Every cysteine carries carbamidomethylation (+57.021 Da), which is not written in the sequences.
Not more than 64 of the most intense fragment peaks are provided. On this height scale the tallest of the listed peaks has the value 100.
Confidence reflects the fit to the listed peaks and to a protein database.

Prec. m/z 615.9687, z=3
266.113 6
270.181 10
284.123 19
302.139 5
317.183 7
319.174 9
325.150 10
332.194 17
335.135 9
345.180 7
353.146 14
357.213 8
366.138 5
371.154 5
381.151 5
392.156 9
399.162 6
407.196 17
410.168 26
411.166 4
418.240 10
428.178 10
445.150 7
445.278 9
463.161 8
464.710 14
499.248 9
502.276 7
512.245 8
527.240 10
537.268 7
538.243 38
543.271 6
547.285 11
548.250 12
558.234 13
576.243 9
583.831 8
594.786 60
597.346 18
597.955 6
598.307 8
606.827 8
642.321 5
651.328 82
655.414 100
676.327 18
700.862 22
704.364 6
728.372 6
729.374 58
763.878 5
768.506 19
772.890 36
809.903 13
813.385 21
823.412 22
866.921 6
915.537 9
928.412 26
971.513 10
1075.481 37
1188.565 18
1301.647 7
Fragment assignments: 270.18 is int. GVI, 284.12 is b3-H2O, 319.17 is y3, 345.18 is int. TSGV, 357.21 is int. SGVI, 371.15 is b4-H2O, 407.20 is y7 2+, 418.24 is y4, 428.18 is b5-H2O, 464.71 is y8 2+, 538.24 is y9 2+, 547.29 is y5, 594.79 is y10 2+, 642.32 is y11-H2O 2+, 651.33 is y11 2+, 676.33 is y6, 700.86 is y12 2+, 729.37 is y13 2+, 763.88 is y14-H2O 2+, 772.89 is y14 2+, 813.39 is y7, 823.41 is y15 2+, 928.41 is y8, 1075.48 is y9, 1188.57 is y10, 1301.65 is y11
Possible peptides:
* EATSGVILFDHEEVGSR (almost certain)
Mods: none
Calculated mass: 1844.8905 Da
Mass error: -3.3 ppm
Share of listed intensity explained: 56%
Bonds covered: 13 of 16
Protein match: M18 family aminopeptidase (MXAN_2382, Q1D9S1)
Location: 274-290
Protein's organism: Myxococcus xanthus
Measured neutral mass: 1844.884 Da
Residues the ladder does not order: E1-A2, G15-R17

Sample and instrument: The material is from Myxococcus xanthus DK 1622. Peptides were produced with trypsin as the protease. MS2 spectra: HCD, acquired on Orbitrap Exploris 480.